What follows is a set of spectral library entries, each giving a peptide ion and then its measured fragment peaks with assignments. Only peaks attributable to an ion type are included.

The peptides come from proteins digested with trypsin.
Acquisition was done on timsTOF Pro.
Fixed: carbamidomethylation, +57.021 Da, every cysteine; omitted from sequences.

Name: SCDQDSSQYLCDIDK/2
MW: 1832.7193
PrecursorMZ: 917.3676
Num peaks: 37
220.072 5 a2
248.067 8 b2
262.136 3 y2
363.093 19 b3
375.221 11 y3
446.151 5 int(DQDS)
490.249 27 y4
491.156 14 b4
504.173 5 int(CDID)
519.147 9 int(CDQD)
606.179 31 b5
633.255 5 y5-NH3
650.278 62 y5
675.198 9 b6-H2O
693.211 17 b6
727.316 5 y12-H2O++
736.322 3 y12++
762.229 10 b7-H2O
763.363 53 y6
785.326 6 y13-NH3++
873.844 10 y14++
890.288 14 b8-H2O
908.302 22 b8
926.422 52 y7
1037.459 6 y8-NH3
1043.370 3 a9
1053.343 9 b9-H2O
1054.484 21 y8
1071.358 13 b9
1141.514 32 y9
1184.448 9 b10
1228.547 32 y10
1343.576 30 y11
1471.633 10 y12
1568.641 11 y13-H2O
1586.659 11 y13
1833.721 100 precursor
P(correct): 99%

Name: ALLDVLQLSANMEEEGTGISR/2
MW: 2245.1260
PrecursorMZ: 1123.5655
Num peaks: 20
432.254 2 y4
512.305 4 b5
590.323 5 y6
625.387 4 b6
719.365 4 y7
753.449 6 b7
838.534 1 a8
848.407 4 y8
866.530 7 b8
953.564 5 b9
977.455 4 y9
1006.581 1 b10-H2O
1108.499 1 y10
1222.531 2 y11
1293.556 2 y12
1380.588 5 y13
1398.732 1 b13
1493.689 2 y14
2062.008 2 y19
2246.119 100 precursor
P(correct): 99%

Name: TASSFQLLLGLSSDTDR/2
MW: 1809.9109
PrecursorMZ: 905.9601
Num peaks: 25
329.146 3 b4-H2O
363.164 3 int(SFQ)
466.226 3 a5
476.211 3 b5-H2O
494.221 2 b5
506.222 6 y4
593.250 18 y5
604.270 8 b6-H2O
622.279 12 b6
680.280 34 y6
707.372 7 a7
717.353 20 b7-H2O
735.364 30 b7
793.363 16 y7
830.439 20 b8-H2O
848.450 17 b8
850.387 100 y8
896.957 4 precursor-H2O++
897.449 10 precursor-NH3++
943.527 9 b9-H2O
961.529 14 b9
963.468 57 y9
1076.552 25 y10
1189.639 11 y11
1317.702 4 y12
P(correct): 99%